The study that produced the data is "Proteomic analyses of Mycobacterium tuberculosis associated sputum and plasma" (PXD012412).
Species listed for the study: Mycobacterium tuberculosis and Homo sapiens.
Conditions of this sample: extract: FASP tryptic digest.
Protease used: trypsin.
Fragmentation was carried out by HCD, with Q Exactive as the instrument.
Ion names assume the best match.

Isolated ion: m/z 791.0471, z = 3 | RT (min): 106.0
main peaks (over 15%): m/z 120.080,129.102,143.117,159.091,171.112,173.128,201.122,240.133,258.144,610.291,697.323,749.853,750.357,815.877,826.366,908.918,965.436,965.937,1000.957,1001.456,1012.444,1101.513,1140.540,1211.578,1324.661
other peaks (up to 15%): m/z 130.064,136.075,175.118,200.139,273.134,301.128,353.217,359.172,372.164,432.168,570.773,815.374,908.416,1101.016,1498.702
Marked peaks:
- 175.118: y1 +R
- 610.291: y5
- 697.323: y6 +S
- 826.366: y7 +E
- 1012.444: y8 +W
- 1140.540: y9 +K
- 570.773: y9++
- 1211.578: y10 +A
- 1324.661: y11 +L
- 1498.702: y12 +C[Propionamide]
- 749.853: y12++
- 815.374: y13++ +M
- 908.416: y14++ +W
- 965.436: y15++ +N
- 1000.957: y16++ +A
- 1101.016: y18++ +SL
- 171.112: b2 +GI
- 258.144: b3 +S
- 240.133: b3-H2O
- 353.217: b4-H2O
- 143.117: a2
- 173.128: IS-CO internal
- 200.139: AK internal
- 201.122: IS internal
- 273.134: NW-CO internal
- 301.128: NW internal
- 359.172: C[Propionamide]LA internal
- 372.164: ANW internal
- 432.168: NWM internal
- 136.075: imm(Y)
- 159.091: imm(W)
- 750.357: y12++ isotope
- 815.877: y13++ isotope
- 908.918: y14++ isotope
- 965.937: y15++ isotope
- 1001.456: y16++ isotope
Suggested sequence: GISLANWMC[Propionamide]LAKWESGYNTR (probable)
Modified residues: propionamide on C9
Chemical formula: C105H159N29O30S2
Error: -2.3 ppm
Bond coverage: 15 of 19
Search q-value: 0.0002
Source protein: Lysozyme C (LYZ, P61626)
Residues: 40-59
Species: Homo sapiens
Observed mass: 2370.119 Da
Order taken from the database: G1-I2, G16-T19